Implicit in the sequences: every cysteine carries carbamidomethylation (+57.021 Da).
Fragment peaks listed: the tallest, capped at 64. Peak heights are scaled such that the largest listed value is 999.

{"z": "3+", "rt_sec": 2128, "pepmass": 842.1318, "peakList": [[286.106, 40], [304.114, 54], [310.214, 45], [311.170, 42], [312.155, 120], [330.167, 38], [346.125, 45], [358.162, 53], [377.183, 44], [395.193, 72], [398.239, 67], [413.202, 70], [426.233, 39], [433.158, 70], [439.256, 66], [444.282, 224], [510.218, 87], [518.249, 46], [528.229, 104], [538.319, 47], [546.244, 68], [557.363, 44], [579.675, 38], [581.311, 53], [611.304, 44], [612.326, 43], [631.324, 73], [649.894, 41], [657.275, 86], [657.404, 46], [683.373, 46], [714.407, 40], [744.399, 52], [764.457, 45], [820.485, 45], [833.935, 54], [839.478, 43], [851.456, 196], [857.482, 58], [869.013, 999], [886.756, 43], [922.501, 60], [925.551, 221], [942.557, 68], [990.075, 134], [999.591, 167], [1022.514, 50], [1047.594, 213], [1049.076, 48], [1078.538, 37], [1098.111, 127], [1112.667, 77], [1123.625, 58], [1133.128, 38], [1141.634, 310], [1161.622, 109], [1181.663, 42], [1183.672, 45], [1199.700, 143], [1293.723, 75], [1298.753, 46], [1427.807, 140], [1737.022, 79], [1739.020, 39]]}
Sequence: ELSTDELPLVEVSLGGAEKLPVTK - 0.99
Mods: none
Theoretical neutral mass: 2523.3684 Da
Bonds covered: 15 of 23
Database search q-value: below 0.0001
Protein: Tyrosine--tRNA ligase (tyrS, Q1D838)
Location: 340-363
Organism: Myxococcus xanthus
Precursor neutral mass: 2523.374 Da
Interpreted peaks:
- internal-STD-H2O, 286.106
- internal-STD, 304.114
- internal-PLV, 310.214
- b3-H2O, 312.155
- b3, 330.167
- internal-TDE, 346.125
- internal-DEL, 358.162
- b4-H2O, 413.202
- internal-STDE, 433.158
- internal-PLVE, 439.256
- y4, 444.282
- a5, 518.249
- b5-H2O, 528.229
- b5, 546.244
- y5, 557.363
- y13++, 649.894
- b6-H2O, 657.275
- y14++, 714.407
- y16++, 820.485
- y17++, 869.013
- y18++, 925.551
- y9, 942.557
- y19++, 990.075
- y10, 999.591
- y20++, 1047.594
- y21++, 1098.111
- y11, 1112.667
- y22-NH3++, 1133.128
- y22++, 1141.634
- y12, 1199.700
- y13, 1298.753
- y14, 1427.807
- y17, 1737.022

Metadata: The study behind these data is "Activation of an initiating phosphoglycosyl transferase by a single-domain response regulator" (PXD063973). The sample was taken from Myxococcus xanthus DK 1622. The sample: strain: DK1622 background; material: cells. Peptides were produced with trypsin as the protease. Fragment spectra were generated by HCD and measured on Orbitrap Exploris 480.